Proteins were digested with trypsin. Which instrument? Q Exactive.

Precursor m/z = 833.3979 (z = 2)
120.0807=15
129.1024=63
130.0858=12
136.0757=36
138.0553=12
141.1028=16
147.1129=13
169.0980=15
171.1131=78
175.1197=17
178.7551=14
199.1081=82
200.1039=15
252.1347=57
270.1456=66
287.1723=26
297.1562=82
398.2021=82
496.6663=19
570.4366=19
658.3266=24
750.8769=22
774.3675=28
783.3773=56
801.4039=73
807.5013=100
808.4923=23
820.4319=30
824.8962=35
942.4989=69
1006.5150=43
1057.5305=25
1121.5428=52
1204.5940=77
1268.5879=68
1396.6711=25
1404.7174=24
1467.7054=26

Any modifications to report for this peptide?
Yes. To be listed: oxidation on M14.

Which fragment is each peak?
y1 +K 147.1129
y7 820.4319
y9 +AD 1006.5150
y10 +D 1121.5428
y11 +F 1268.5879
y12 +Q 1396.6711
y13 +A 1467.7054
b2 +TP 199.1081
b3 +A 270.1456
b4 +Q 398.2021
y1-H2O 129.1024
y1-NH3 130.0858
y9-CH4SO 942.4989
y10-CH4SO 1057.5305
y11-CH4SO 1204.5940
y14-NH3 2+ 774.3675
b3-H2O 252.1347
a2 171.1131
parent-CH4SO 2+ 801.4039
parent-NH3 2+ 824.8962
internal PA-CO 141.1028
internal PA 169.0980
internal AQ 200.1039
internal PAQ 297.1562
imm. F 120.0807

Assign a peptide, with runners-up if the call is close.
TPAQFDADELRGAM[Oxidation]K - 0.99